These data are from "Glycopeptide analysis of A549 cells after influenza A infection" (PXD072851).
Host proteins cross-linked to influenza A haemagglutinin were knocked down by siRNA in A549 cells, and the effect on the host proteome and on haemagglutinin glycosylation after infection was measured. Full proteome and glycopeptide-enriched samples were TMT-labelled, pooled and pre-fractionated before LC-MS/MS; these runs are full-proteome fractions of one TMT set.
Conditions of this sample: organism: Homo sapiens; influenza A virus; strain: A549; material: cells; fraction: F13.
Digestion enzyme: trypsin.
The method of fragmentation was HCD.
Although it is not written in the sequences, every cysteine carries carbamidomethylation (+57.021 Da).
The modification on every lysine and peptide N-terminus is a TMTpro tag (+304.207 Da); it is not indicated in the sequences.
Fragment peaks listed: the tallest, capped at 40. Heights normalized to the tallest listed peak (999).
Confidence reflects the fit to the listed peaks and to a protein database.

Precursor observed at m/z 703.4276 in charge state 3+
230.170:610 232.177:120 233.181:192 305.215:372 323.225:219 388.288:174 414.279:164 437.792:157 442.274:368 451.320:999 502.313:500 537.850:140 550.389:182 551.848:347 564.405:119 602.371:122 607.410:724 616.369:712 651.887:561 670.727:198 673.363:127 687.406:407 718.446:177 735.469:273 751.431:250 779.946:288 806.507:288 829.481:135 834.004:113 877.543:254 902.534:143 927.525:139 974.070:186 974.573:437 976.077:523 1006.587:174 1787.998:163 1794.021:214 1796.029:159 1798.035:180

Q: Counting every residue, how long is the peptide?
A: Number of residues: 11.

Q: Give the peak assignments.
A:
451.320,y1 +K
550.389,y2 +V
607.410,y3 +G
735.469,y4 +Q
806.507,y5 +A
877.543,y6 +A
1006.587,y7 +E
834.004,y10^2 +KEV
442.274,b1 +H
437.792,b2^2 +K
502.313,b3^2 +E
551.848,b4^2 +V
616.369,b5^2 +E
651.887,b6^2 +A
687.406,b7^2 +A
751.431,b8^2 +Q
779.946,b9^2 +G
829.481,b10^2 +V
718.446,y4-17
414.279,a1
305.215,intact tag

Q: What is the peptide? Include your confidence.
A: HKEVEAAQGVK
Est. probability: 99%

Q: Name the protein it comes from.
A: Eukaryotic translation initiation factor 5B (EIF5B, O60841, Homo sapiens), residues 922 to 932.

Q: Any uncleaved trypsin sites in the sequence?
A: 1, on the C-terminal side of K2.

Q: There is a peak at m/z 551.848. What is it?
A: The peak at m/z 551.848 is b4^2: the first 4 residues (HKEV), charge 2+.